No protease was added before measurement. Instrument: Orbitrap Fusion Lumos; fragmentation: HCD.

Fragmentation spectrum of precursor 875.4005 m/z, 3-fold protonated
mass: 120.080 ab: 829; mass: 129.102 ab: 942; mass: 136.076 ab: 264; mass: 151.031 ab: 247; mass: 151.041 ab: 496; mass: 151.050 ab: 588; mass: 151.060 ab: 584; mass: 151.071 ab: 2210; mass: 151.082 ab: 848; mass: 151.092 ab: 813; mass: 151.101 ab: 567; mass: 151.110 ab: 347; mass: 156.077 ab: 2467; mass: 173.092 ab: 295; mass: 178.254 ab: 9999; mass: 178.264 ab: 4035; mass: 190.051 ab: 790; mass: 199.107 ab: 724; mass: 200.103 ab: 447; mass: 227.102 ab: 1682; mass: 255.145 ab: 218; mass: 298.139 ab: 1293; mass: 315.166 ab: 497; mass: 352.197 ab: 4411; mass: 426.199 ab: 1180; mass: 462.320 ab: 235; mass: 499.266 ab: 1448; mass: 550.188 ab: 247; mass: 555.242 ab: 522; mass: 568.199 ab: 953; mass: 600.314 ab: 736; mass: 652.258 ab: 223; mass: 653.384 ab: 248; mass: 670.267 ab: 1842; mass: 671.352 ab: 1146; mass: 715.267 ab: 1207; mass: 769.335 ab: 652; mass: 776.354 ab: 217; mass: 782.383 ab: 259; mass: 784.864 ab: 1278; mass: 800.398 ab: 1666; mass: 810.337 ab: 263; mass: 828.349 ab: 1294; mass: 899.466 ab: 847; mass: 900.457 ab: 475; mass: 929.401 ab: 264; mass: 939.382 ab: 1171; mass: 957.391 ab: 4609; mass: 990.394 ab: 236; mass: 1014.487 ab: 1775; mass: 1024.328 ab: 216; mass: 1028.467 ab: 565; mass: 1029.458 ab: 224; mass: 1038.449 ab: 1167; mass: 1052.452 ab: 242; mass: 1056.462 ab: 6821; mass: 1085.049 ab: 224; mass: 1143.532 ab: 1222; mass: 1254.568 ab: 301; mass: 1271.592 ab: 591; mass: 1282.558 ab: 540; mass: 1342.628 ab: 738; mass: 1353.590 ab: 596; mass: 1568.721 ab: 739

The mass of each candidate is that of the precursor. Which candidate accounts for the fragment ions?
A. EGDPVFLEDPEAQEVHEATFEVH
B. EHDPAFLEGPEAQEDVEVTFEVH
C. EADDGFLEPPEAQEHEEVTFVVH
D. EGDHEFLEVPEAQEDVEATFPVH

D, sequence EGDHEFLEVPEAQEDVEATFPVH.

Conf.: very strong
Assigned peaks:
  120.080 imm(F)
  156.077 y1
  173.092 int AT
  199.107 int PE-CO
  200.103 int AQ
  227.102 int PE
  255.145 y2
  298.139 int PEA
  352.197 y3
  426.199 int PEAQ
  499.266 y4
  550.188 b5-H2O
  555.242 int PEAQE
  568.199 b5
  600.314 y5
  670.267 int PEAQED
  671.352 y6
  715.267 b6
  776.354 y14-NH3²⁺
  782.383 y7-H2O
  784.864 y14²⁺
  800.398 y7
  810.337 b7-H2O
  828.349 b7
  899.466 y8
  929.401 a8
  939.382 b8-H2O
  957.391 b8
  1014.487 y9
  1028.467 a9
  1038.449 b9-H2O
  1056.462 b9
  1143.532 y10
  1254.568 y11-NH3
  1271.592 y11
  1282.558 b11
  1342.628 y12
  1353.590 b12
  1568.721 y14